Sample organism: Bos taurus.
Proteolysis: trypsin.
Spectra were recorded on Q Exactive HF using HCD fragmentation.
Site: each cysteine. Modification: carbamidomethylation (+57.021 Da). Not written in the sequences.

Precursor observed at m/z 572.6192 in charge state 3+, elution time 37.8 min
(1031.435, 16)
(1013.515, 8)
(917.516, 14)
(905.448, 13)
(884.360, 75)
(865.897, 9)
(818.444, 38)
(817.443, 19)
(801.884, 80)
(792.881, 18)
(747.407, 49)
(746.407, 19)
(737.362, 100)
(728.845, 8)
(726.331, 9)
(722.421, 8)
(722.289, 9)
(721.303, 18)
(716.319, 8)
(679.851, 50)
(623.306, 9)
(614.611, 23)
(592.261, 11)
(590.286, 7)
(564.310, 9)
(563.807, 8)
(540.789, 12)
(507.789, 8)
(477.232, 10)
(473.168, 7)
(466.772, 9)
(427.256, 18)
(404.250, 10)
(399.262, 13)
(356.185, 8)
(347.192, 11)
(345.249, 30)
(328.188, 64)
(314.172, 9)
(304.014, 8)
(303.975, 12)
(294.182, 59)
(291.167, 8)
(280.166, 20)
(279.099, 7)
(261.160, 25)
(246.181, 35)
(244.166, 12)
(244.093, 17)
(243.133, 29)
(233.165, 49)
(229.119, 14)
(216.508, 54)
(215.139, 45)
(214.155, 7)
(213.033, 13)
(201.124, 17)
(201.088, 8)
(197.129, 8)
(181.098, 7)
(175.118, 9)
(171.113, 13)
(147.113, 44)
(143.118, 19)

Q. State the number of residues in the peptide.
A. 14 amino acid residues.

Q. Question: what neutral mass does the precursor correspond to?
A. Evaluating 3 × (m/z − 1.00728) gives 1714.836 Da.

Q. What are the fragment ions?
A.
147.113	y1
215.139	a2
243.133	b2
314.172	b5 2+
347.192	y3
590.286	y5
623.306	y10 2+
679.851	y11 2+
722.421	b6-H2O
728.845	y12-NH3 2+
737.362	y12 2+
792.881	y13-H2O 2+
801.884	y13 2+

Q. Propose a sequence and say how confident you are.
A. IEDIRLEQENEAEK, probability 99%
Apparently also in the isolation window: EPVAGDAVLGSK/2 at m/z 571.81, with y3 291.167, y4 404.250, y8 746.407, y9 817.443